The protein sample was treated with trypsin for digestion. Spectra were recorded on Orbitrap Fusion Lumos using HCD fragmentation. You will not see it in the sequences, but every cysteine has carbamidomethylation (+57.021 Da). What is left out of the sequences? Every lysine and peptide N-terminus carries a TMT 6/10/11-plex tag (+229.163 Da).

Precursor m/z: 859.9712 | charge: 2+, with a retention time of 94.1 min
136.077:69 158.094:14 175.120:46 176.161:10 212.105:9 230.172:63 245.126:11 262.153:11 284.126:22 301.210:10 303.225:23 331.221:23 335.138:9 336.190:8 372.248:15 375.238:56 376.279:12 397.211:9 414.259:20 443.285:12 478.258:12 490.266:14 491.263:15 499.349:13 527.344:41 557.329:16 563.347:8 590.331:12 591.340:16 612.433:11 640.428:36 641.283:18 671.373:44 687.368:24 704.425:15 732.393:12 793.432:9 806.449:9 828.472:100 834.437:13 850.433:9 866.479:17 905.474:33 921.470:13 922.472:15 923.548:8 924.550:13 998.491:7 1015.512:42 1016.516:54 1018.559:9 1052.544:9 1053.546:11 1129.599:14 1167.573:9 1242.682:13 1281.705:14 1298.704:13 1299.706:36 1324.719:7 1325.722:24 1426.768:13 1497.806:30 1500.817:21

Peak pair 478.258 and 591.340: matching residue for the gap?
Gap 113.082: leucine or isoleucine (L/I), residue mass 113.084.

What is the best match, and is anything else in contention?
TM(+15.99)LLPGEIEDISR [0.99]

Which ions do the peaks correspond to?
158.094,y1-NH3
175.120,y1
230.172,tag ion
245.126,y2-NH3
262.153,y2
284.126,int. PGE
303.225,a1
331.221,b1
375.238,y3
397.211,int. LPGE
414.259,b2-CH4SO
478.258,b2
490.266,y4
527.344,b3-CH4SO
563.347,a3
591.340,b3
640.428,b4-CH4SO
641.283,int. PGEIED
704.425,b4
732.393,y6
923.548,b7-CH4SO
998.491,y9-NH3
1015.512,y9
1324.719,y12-CH4SO

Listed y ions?
y1, y2, y3, y4, y6 and y9.

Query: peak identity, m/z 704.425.
mz=704.425; ion=b4; description=the first 4 residues (TMLL), charge 1+

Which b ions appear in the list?
b1, b2, b3 and b4.

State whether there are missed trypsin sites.
There are none.